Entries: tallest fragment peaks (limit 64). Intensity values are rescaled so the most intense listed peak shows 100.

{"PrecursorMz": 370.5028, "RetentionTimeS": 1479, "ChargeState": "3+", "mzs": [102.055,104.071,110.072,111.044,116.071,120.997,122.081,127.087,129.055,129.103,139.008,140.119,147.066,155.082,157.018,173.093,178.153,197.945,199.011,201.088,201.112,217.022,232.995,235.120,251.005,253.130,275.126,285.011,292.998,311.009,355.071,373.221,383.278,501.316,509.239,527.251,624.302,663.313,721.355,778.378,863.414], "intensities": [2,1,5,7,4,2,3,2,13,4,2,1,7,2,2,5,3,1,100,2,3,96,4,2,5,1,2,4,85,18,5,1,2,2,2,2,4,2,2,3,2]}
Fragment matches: 116.071 (y1) | 253.130 (y2) | 527.251 (y4) | 624.302 (y5) | 721.355 (y6) | 778.378 (y7) | 201.088 (b2) | 235.120 (y2-H2O) | 509.239 (y4-H2O) | 173.093 (a2) | 102.055 (E immonium) | 110.072 (H immonium)
Candidate: AEMGPPHHHP
How sure: probable, 90%
Other contenders: -
Modifications: none
Calculated mass: 1108.4872 Da
Matched intensity: 8%
Backbone bonds with an ion: 7 of 9
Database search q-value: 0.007
Species: Homo sapiens
Observed mass: 1108.487 Da

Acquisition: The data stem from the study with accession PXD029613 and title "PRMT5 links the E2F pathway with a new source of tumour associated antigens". Taxonomy: Homo sapiens. Experimental condition: strain: HCT116; material: colon cancer cells. No protease digestion was performed before the peptides were measured. The peptides were measured on Orbitrap Fusion Lumos.